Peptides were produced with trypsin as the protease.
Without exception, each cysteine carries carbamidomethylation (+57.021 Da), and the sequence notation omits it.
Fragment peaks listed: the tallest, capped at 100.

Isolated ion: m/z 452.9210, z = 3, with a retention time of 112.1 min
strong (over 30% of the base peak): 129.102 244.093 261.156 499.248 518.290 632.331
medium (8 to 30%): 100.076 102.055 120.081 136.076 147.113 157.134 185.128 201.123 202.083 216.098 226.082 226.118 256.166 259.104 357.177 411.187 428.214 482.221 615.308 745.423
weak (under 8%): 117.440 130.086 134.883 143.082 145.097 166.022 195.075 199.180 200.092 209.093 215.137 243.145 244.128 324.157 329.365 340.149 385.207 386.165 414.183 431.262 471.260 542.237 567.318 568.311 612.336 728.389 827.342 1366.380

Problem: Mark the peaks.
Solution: imm E 102.055, y1-H2O 129.102, y1-NH3 130.086, AA internal 143.082, y1 147.113, IA-CO internal 157.134, IA internal 185.128, NS internal 202.083, a2 216.098, b2-H2O 226.082, y2-H2O 243.145, b2 244.093, y2-NH3 244.128, IAA internal 256.166, NSG internal 259.104, y2 261.156, b3-NH3 340.149, b3 357.177, EIAA internal 385.207, b4-NH3 411.187, b4 428.214, y4 431.262, b5-NH3 482.221, b5 499.248, y5 518.290, b6 612.336, y6-NH3 615.308, y6 632.331, y7-NH3 728.389, y7 745.423

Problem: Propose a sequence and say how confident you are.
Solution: NEIAALINSGINK
Match probability: 99%
Alternatives: none in contention

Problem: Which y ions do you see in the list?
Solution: y1, y2, y4, y5, y6 and y7.

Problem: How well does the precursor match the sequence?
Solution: Error in ppm: +0.2 (calculated m/z 452.9209).

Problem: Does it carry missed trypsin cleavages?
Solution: There are none.

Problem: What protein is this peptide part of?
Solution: Membrane protein (AA977_01230, A0A1A9HD19, Helicobacter pylori), residues 198 to 210; number of other genes with the same peptide: 16.